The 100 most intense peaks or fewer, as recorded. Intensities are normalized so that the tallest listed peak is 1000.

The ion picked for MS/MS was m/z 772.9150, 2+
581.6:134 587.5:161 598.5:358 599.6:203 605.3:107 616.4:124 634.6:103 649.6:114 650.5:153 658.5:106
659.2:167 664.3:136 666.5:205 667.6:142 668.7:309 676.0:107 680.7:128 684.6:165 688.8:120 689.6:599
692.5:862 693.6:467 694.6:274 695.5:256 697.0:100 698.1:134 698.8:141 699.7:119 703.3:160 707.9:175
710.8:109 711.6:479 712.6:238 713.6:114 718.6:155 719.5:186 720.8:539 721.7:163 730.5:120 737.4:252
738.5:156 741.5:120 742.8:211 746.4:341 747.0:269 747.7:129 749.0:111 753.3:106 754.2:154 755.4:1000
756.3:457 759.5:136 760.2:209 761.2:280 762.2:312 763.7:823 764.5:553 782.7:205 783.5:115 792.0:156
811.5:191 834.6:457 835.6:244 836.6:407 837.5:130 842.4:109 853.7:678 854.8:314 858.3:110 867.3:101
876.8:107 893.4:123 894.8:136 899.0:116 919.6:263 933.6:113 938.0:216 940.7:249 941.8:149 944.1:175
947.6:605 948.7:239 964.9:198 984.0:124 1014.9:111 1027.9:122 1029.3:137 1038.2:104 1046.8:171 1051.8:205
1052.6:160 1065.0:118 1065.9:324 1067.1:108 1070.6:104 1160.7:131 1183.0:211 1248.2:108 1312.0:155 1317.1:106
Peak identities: y5 (605.3), y6 (692.5), y7 (763.7), y8 (834.6), y9 (947.6), y10 (1046.8), b6 (598.5), b7 (711.6), b8 (782.7), b9 (853.7), b10 (940.7), b12 (1183.0), b6-NH3 (581.6), b11-H2O (1051.8), y6 isotope (693.6), b7 isotope (712.6), b8 isotope (783.5), b9 isotope (854.8), b10 isotope (941.8), y9 isotope (948.7)
Candidates:
* NIASLVLAASELQES 0.99
Modifications: none
Chemical formula: C66H113N17O25
Precursor error: +3.9 ppm
Bond coverage: 7 of 14
Precursor neutral mass: 1543.815 Da

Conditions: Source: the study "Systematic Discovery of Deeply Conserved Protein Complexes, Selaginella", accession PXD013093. Biological source: Selaginella moellendorffii. The sample: run type: fraction series; material: green tissue; extract: native protein extract, size exclusion chromatography; fraction: SEC fraction 05. Proteins were cut into peptides with trypsin. Tandem mass spectra were obtained on Orbitrap Fusion Lumos. Fragment masses are of low resolution, good to about 0.5 m/z.